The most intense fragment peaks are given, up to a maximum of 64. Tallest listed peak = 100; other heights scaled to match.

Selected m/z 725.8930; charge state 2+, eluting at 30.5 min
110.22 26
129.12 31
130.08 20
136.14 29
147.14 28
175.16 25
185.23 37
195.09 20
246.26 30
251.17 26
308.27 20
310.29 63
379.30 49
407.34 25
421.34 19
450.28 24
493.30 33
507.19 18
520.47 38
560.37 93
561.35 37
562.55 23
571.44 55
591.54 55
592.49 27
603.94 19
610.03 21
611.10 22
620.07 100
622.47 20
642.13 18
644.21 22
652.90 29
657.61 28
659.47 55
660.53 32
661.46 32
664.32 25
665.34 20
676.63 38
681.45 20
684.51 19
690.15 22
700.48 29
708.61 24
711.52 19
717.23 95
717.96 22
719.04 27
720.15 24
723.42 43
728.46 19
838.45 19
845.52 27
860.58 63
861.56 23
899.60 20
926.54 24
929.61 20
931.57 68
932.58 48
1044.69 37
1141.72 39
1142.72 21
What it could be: {"VIGHLAHGNLEYK": "99%"}
PTMs: none
Elemental formula: C66H103N19O18
Mass error: -1.0 ppm
Explained intensity: 50%
Backbone bonds with an ion: 9 of 12
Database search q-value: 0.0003
Neutral mass: 1449.771 Da
Order not shown by the fragments: G3-H4, G8-N9, L10-E11
Assignments:
| m/z | ion |
|---|---|
| 620.07 | y11++ |
| 717.23 | p-H2O++ |
| 931.57 | y8 |
| 310.29 | y2 |
| 860.58 | y7 |
| 591.54 | b6 or y10++ |
| 571.44 | b11++ |
| 932.58 | y8 M+1 |
| 723.42 | y6 |
| 1141.72 | b11 |
| 520.47 | b5 |
| 676.63 | y12++ |
| 1044.69 | y9 |
| 185.23 | a2 |
| 129.12 | y1-H2O |
| 136.14 | imm(Y) |
| 147.14 | y1 |
| 110.22 | imm(H) |
| 407.34 | b4 |
| 861.56 | y7 M+1 |
| 611.10 | y11-H2O++ |
| 1142.72 | b11 M+1 |
| 899.60 | b9 |
| 421.34 | y3-H2O |
| 728.46 | b7 |

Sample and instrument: Proteins were subjected to digestion with trypsin. Run on Orbitrap Fusion, fragmented with HCD. Low-resolution MS/MS; allow 0.5 m/z on fragment masses.